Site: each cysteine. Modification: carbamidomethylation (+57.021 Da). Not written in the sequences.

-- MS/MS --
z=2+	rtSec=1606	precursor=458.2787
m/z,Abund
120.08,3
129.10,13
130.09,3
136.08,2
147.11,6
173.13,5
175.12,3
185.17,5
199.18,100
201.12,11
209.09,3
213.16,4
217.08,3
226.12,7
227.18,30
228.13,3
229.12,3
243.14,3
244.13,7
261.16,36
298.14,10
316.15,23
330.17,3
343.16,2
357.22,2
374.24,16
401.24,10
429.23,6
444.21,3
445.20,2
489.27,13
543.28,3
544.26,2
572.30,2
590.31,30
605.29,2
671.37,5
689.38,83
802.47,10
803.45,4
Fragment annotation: y1 +K at 147.11; y2 +N at 261.16; y3 +I at 374.24; y4 +D at 489.27; y5 +T at 590.31; y6 +V at 689.38; y7 +I at 802.47; b2 +LI at 227.18; y1-H2O at 129.10; y1-NH3 at 130.09; y2-H2O at 243.14; y2-NH3 at 244.13; y3-NH3 at 357.22; y5-H2O at 572.30; y6-H2O at 671.37; a2 at 199.18; int VT-CO at 173.13; int IV-CO at 185.17; int VT at 201.12; int IV at 213.16; int TD at 217.08; int IN at 228.13; int DI at 229.12; int VTD-H2O at 298.14; int VTD at 316.15; int TDI at 330.17; int DIN at 343.16; int IVTD at 429.23; int TDIN at 444.21
Peptide call: LIVTDINK
Est. probability: 0.99
Mods: none | Monoisotopic mass: 914.5437 Da | Explained intensity: 91% | Backbone bonds with an ion: 7 of 7 | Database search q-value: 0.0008 | Neutral mass: 914.543 Da | Stretches of unproven order: none

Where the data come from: Digestion enzyme: trypsin. Peptides were fragmented with HCD and the spectra were recorded on Q Exactive HF.